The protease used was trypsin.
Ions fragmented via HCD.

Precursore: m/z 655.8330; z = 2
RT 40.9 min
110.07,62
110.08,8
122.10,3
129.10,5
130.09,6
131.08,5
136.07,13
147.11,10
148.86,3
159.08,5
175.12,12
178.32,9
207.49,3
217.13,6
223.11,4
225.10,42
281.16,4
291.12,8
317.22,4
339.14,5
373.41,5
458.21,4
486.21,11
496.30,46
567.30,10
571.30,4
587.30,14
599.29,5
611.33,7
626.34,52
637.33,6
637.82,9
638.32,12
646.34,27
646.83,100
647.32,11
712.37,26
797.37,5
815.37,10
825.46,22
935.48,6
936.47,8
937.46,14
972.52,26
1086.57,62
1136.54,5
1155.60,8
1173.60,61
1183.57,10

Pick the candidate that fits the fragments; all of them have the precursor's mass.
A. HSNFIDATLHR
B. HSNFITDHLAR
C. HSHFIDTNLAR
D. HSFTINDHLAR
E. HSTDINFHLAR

HSNFITDHLAR, listed as B. Compare the matched b and y ions: 12 for A, 15 for B, 6 for C, 9 for D and 8 for E.

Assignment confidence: high, 99%
Annotation: imm. H = 110.07, y1 = 175.12, b2 = 225.10, b3 = 339.14, a4 = 458.21, b4 = 486.21, y4 = 496.30, a5 = 571.30, y10(2+) = 587.30, b5 = 599.29, y5 = 611.33, precursor-H2O(2+) = 646.83, precursor-NH3(2+) = 647.32, y6 = 712.37, b7 = 815.37, y7 = 825.46, y8 = 972.52, y9 = 1086.57, b10 = 1136.54, y10-H2O = 1155.60, y10 = 1173.60